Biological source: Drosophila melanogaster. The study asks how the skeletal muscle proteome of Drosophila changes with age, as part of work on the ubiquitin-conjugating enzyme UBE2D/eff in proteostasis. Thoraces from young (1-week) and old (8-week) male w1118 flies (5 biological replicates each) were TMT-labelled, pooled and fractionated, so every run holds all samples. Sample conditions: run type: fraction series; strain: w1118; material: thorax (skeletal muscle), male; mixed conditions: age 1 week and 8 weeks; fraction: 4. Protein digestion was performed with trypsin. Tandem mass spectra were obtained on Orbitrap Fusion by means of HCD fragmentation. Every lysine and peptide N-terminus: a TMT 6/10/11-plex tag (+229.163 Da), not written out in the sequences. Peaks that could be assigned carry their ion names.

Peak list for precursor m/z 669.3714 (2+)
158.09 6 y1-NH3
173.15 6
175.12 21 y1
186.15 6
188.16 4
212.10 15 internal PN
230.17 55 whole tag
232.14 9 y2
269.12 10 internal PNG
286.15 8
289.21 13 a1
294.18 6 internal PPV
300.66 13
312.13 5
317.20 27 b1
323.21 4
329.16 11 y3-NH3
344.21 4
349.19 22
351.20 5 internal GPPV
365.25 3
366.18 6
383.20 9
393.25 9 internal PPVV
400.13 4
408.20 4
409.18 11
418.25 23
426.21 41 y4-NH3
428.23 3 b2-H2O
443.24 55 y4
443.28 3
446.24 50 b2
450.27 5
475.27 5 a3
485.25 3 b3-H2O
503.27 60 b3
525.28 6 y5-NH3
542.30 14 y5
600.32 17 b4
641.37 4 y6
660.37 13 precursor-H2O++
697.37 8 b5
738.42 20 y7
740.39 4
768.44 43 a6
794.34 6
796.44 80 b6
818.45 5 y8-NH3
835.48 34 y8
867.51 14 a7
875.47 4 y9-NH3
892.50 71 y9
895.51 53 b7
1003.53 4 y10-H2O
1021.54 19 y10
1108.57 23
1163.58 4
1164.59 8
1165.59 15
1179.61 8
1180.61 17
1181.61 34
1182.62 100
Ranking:
* SEGPPVVPNGR | 99%
Modifications: only the fixed ones
Chemical formula: C55[13C]4H97N16[15N]O18
Calculated mass: 1336.7302 Da
Precursor error: -1.5 ppm
Intensity explained: 69%
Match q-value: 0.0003
Observed mass: 1336.728 Da